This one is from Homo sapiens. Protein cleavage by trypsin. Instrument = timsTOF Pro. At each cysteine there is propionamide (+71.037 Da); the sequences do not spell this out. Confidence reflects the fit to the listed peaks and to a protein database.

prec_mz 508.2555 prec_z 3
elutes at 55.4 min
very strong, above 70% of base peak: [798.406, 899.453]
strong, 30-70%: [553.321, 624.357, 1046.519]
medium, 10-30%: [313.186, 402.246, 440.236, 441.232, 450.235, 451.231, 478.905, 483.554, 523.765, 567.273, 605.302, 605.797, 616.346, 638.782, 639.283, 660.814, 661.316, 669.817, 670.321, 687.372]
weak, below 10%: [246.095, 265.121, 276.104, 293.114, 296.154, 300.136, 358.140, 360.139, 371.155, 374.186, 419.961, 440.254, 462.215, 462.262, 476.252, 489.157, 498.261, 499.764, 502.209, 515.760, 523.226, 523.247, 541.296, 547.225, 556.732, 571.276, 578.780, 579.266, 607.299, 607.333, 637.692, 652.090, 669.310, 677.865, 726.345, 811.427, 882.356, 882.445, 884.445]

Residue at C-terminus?
Arginine, R.

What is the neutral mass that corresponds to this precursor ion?
The expression (m/z − 1.00728) × 3 evaluates to 1521.745 Da.

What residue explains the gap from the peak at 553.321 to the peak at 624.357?
The difference is 71.036, which corresponds to alanine (A), residue mass 71.037.

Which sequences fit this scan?
ALEYFTCALQHR - 99%

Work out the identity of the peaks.
440.236 y3
553.321 y4
624.357 y5
798.406 y6
899.453 y7
450.235 y7^2+
1046.519 y8
523.765 y8^2+
605.302 y9^2+
669.817 y10^2+
607.333 y5-NH3
660.814 y10-H2O^2+
265.121 int EY-CO
276.104 int TC
293.114 int EY
313.186 int ALQ